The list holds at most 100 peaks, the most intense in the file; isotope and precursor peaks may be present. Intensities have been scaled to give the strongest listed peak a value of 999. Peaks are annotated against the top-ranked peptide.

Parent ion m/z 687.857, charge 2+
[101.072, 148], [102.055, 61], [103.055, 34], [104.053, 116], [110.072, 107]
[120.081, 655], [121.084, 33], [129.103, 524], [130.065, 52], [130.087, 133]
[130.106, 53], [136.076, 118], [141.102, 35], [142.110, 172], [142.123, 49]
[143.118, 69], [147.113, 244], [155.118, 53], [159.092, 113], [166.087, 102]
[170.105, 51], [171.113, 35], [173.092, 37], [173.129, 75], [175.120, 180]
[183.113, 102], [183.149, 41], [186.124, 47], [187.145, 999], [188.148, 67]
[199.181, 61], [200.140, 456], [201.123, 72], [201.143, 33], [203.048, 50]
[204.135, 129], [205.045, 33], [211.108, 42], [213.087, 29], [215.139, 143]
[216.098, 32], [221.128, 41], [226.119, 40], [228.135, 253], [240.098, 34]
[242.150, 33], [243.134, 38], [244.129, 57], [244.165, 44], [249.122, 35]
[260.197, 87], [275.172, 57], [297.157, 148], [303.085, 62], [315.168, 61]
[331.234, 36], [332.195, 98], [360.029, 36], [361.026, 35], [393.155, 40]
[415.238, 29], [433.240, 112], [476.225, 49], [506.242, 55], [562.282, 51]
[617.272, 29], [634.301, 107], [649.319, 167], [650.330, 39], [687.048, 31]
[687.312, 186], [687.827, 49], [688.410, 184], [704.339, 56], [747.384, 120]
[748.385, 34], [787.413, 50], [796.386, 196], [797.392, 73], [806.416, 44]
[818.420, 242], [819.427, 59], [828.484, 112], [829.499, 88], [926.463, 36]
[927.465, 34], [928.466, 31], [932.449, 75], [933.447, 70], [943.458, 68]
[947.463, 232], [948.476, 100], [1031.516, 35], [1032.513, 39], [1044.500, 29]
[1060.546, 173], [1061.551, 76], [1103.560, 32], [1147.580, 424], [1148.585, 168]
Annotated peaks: 101.072 [imm. Q]; 102.055 [imm. E]; 175.120 [y1]; 200.140 [a2]; 201.143 [a2 M+1]; 211.108 [b2-NH3]; 228.135 [b2]; 297.157 [b3-H2O]; 315.168 [b3]; 393.155 [y3]; 506.242 [y4]; 617.272 [y5-NH3]; 634.301 [y5]; 747.384 [y6]; 748.385 [y6 M+1]; 818.420 [y7]; 819.427 [y7 M+1]; 947.463 [y8]; 1060.546 [y9]; 1061.551 [y9 M+1]; 1147.580 [y10]; 1148.585 [y10 M+1]
Peptide call: NLSLEAIQLCDR, almost certain
Matched intensity: 30%
Species: Homo sapiens
Precursor neutral mass: 1373.699 Da
Order taken from the database: N1-L2, C10-D11

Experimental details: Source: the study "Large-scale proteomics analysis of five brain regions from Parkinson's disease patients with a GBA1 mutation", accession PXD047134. Sample from Homo sapiens. Experimental condition: material: brain tissue; clinical group: idiopathic Parkinson's disease. Digestion was done with trypsin. MS/MS on Q Exactive HF, fragmentation by HCD.